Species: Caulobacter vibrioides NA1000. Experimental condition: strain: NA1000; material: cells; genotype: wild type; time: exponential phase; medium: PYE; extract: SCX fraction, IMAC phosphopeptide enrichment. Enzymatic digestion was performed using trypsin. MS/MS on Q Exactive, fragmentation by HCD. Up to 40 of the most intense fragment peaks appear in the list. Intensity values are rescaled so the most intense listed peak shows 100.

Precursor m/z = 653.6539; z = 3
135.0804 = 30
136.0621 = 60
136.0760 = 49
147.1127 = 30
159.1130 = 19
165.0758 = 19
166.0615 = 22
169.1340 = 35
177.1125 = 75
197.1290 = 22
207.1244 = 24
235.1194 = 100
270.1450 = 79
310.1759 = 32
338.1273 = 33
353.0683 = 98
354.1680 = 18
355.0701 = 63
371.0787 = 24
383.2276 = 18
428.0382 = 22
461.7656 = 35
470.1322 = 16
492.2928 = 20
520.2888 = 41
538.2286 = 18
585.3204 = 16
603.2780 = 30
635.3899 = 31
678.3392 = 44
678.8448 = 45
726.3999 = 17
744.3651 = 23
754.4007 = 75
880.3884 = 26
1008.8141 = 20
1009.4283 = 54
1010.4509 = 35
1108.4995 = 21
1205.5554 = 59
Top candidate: (fo)-LQLHPHPVEFEMYYK
Reliability: fairly high
Alternative assignments: none
PTMs: formylation on the N-terminus | Explained intensity: 43% | Bond coverage: 10 of 14 | Protein: Glutamine synthetase (glnA, A0A0H3C9D7) | Protein positions: 454-468 | Taxon: Caulobacter vibrioides | Order not shown by the fragments: L1-Q2, P5-H6, F10-E11, M12-Y13
Ions assigned: 136.08 = imm(Y) | 147.11 = y1 | 270.15 = b2 | 310.18 = y2 | 383.23 = b3 | 492.29 = a4 | 520.29 = b4 | 603.28 = y9 2+ | 678.34 = b11 2+ | 678.84 = b11 2+ isotope | 726.40 = a6 | 754.40 = b6 | 880.39 = y6 | 1009.43 = y7 | 1108.50 = y8 | 1205.56 = y9